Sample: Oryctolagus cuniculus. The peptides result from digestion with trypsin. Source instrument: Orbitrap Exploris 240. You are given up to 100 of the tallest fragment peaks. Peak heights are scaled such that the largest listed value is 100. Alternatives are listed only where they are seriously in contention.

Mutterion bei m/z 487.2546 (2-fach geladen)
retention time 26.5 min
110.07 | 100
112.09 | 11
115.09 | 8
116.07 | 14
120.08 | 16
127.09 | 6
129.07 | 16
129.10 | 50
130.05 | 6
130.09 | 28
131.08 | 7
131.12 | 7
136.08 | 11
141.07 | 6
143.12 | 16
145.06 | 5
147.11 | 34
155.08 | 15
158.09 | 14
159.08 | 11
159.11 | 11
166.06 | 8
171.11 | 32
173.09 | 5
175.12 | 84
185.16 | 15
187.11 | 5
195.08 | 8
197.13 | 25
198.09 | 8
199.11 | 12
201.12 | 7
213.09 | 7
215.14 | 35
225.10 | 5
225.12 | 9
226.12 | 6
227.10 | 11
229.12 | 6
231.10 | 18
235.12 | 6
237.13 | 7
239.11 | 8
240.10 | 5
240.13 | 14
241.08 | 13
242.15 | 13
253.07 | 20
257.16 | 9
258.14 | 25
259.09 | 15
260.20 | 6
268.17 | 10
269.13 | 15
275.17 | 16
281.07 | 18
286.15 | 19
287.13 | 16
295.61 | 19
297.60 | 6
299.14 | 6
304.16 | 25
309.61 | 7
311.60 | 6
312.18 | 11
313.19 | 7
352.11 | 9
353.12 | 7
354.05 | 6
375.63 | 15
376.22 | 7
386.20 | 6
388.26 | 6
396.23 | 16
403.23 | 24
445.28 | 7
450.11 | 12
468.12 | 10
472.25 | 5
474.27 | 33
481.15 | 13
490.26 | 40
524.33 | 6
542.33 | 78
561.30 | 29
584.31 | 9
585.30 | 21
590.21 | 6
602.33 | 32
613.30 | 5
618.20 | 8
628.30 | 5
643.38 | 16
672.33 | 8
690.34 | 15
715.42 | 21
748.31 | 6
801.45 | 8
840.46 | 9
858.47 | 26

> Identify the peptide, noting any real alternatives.
EEIQAVER (90%)

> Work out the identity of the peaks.
| m/z | ion |
|---|---|
| 112.09 | immonium R-17 |
| 158.09 | y1-17 |
| 175.12 | y1 |
| 231.10 | a2 |
| 241.08 | b2-18 |
| 259.09 | b2 |
| 286.15 | y2-18 |
| 287.13 | y2-17 |
| 304.16 | y2 |
| 313.19 | internal-IQA |
| 386.20 | y3-17 |
| 403.23 | y3 |
| 474.27 | y4 |
| 584.31 | y5-18 |
| 585.30 | y5-17 |
| 602.33 | y5 |
| 715.42 | y6 |
Looks chimeric with: IGSATPGLQK [z=2] - y1 147.11, b2 171.11, b3 258.14, y2 275.17, y3 388.26, y4 445.28, y5 542.33, y6 643.38, y8 801.45, y9 858.47